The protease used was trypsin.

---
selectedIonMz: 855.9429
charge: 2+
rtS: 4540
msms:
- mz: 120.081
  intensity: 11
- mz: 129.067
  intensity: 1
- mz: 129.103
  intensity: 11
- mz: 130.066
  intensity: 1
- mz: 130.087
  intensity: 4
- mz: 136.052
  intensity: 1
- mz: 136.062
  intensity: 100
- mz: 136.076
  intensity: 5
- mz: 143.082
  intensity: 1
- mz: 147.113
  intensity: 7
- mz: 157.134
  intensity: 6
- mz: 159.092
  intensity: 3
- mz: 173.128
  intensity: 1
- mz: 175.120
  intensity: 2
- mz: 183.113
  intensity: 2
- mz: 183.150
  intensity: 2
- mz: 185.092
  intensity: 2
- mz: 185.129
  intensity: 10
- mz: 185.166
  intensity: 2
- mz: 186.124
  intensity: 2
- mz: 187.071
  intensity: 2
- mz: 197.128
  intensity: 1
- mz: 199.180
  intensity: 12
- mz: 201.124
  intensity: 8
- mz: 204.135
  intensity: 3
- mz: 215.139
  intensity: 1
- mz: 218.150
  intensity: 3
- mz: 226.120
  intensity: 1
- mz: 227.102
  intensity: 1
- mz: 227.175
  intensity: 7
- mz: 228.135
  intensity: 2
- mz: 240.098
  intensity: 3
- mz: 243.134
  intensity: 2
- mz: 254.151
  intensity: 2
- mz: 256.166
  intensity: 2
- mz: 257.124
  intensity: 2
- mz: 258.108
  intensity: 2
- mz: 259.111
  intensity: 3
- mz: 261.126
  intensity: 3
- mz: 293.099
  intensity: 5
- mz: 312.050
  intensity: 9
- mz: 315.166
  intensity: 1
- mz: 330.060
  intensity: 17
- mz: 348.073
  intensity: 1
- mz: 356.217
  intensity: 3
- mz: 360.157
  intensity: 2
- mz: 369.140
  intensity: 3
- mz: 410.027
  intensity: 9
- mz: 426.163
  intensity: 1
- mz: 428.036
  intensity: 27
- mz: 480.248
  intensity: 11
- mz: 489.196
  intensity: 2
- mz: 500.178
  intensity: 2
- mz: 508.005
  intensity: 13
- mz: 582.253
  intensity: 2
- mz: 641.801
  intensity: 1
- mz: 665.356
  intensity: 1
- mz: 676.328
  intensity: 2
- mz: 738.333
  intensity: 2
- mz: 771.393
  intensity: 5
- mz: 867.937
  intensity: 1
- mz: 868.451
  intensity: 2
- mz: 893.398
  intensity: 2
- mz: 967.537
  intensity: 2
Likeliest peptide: LLEQEMVQFLFEGK, 0.99
PTMs: none
Formula: C79H123N17O23S
Calculated mass: 1709.8698 Da
Bond coverage: 7 of 13
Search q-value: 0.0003
Measured neutral mass: 1709.871 Da
What each peak is:
m/z 199.180: a2
m/z 120.081: F immonium
m/z 480.248: y4
m/z 129.103: y1-H2O
m/z 227.175: b2
m/z 147.113: y1
m/z 130.087: y1-NH3
m/z 356.217: b3
m/z 204.135: y2
m/z 967.537: y8
m/z 868.451: y7
m/z 186.124: y2-H2O
m/z 315.166: y3-H2O